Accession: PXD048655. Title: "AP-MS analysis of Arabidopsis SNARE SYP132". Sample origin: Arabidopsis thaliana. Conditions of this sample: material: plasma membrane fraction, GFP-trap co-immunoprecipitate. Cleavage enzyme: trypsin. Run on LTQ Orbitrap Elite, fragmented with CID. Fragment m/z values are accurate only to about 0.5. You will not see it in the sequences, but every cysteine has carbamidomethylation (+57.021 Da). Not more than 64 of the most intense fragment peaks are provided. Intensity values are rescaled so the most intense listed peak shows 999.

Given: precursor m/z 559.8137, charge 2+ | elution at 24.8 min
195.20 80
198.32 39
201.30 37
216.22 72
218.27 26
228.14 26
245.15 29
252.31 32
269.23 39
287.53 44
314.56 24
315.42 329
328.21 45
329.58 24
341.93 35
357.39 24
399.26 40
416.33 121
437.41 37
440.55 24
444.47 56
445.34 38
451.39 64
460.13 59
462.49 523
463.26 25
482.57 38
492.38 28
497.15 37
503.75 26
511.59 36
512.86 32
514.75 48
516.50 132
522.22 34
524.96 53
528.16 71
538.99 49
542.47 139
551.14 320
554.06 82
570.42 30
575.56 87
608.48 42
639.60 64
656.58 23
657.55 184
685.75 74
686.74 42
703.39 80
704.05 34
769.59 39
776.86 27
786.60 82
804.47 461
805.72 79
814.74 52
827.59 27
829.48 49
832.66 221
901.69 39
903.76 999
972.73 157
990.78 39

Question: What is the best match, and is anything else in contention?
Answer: SKAEQIFPAK [99%]

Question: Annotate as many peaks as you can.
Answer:
* 198.32 = b2-H2O
* 201.30 = y2-NH3
* 218.27 = y2
* 315.42 = y3
* 416.33 = b4
* 444.47 = y4-H2O
* 462.49 = y4
* 516.50 = y9++ or a5
* 551.14 = precursor-H2O++
* 575.56 = y5
* 639.60 = b6-H2O
* 657.55 = b6
* 786.60 = b7-H2O
* 804.47 = b7
* 832.66 = y7
* 901.69 = b8
* 903.76 = y8
* 972.73 = b9